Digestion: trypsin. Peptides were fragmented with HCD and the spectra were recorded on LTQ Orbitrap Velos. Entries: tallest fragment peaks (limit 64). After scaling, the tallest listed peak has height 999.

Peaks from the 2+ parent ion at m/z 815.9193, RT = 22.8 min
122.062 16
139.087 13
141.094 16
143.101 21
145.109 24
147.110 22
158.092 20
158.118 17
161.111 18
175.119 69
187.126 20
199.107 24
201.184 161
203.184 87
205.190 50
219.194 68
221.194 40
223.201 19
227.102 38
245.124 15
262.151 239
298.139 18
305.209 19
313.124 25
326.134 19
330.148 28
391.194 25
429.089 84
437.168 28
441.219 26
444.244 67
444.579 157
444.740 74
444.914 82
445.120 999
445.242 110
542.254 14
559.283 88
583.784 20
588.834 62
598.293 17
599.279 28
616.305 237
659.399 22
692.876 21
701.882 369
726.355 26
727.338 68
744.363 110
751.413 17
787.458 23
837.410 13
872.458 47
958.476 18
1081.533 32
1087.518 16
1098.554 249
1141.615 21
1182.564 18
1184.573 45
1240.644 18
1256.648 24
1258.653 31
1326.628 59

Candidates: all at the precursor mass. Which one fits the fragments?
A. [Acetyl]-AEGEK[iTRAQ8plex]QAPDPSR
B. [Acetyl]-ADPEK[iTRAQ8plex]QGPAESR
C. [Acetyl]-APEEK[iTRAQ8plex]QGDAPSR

The answer is B. b and y ions with a match: 2 for A, 10 for B and 2 for C.

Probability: 99%
Fragment assignments: 701.882 (y10^2+); 262.151 (y2); 616.305 (y6); 744.363 (y7); 559.283 (y5); 175.119 (y1); 727.338 (y7-17); 588.834 (y8^2+); 437.168 (b4-18); 599.279 (y6-17); 726.355 (y7-18); 391.194 (y3); 787.458 (int PEK[iTRAQ8plex]Q); 659.399 (int PEK[iTRAQ8plex]); 692.876 (y10-18^2+); 158.092 (y1-17); 305.209 (cleaved tag); 326.134 (b3); 298.139 (a3); 1240.644 (b9); 598.293 (y6-18); 245.124 (y2-17); 542.254 (y5-17)